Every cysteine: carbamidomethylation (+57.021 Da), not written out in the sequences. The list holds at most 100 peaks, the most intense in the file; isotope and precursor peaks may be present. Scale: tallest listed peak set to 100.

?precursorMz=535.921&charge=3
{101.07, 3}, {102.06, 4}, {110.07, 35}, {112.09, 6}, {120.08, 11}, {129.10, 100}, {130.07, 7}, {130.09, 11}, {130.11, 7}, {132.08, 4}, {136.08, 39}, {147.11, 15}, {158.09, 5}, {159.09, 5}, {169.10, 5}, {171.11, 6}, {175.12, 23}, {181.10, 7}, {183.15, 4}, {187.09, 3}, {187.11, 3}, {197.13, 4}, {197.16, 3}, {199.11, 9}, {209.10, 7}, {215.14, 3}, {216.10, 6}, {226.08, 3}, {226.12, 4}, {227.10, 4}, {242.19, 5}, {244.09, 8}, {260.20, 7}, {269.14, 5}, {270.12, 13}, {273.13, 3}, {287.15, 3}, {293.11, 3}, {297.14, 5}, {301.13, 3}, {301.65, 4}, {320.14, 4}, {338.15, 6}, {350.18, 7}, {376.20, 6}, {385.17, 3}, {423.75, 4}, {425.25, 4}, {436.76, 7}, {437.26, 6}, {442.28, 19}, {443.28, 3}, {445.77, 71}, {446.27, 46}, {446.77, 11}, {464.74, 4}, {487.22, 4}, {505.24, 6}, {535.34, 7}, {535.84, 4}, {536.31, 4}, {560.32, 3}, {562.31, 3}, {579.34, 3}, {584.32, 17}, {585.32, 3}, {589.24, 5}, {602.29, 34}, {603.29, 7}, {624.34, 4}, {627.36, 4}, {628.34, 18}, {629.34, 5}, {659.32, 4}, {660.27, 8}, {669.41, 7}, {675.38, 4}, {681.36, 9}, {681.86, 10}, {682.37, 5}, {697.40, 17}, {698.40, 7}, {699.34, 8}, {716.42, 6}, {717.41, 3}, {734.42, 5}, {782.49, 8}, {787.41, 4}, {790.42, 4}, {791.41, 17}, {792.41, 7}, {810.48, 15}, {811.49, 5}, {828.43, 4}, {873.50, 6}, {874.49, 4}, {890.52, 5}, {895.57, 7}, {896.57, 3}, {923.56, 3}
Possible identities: {"QWYEAHYGQ[+0.9840]PLGR": "highly likely, 95%"}
Elemental formula: C74H100N20O21 | Calculated monoisotopic mass: 1604.7372 Da | Backbone bonds with an ion: 5 of 12 | Species: Neurospora crassa
Peaks accounted for:
* 136.08 = Y immonium
* 110.07 = H immonium
* 175.12 = y1
* 442.28 = y4
* 628.34 = y6
* 791.41 = y7
* 660.27 = b5-H2O
* 792.41 = y7 M+1
* 338.15 = internal EAH
* 112.09 = R-NH3 immonium
* 589.24 = b4-H2O
* 297.14 = b2-H2O
* 159.09 = W immonium
* 158.09 = y1-NH3
* 464.74 = y8++
* 102.06 = E immonium
* 320.14 = internal EAH-H2O
* 425.25 = y4-NH3
* 443.28 = y4 M+1
* 287.15 = a2
* 101.07 = a1

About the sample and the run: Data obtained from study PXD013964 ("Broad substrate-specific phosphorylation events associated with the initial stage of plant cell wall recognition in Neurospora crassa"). Taxon: Neurospora crassa. Recorded for this sample: strain: FGSC 2489; genotype: wild type; medium: Vogel's salts, pre-grown on 2% sucrose; treatment: D-galacturonic acid + L-rhamnose; dose: 1 mM each; time: 2 minute. Proteins were subjected to digestion with trypsin. The data come from Q Exactive.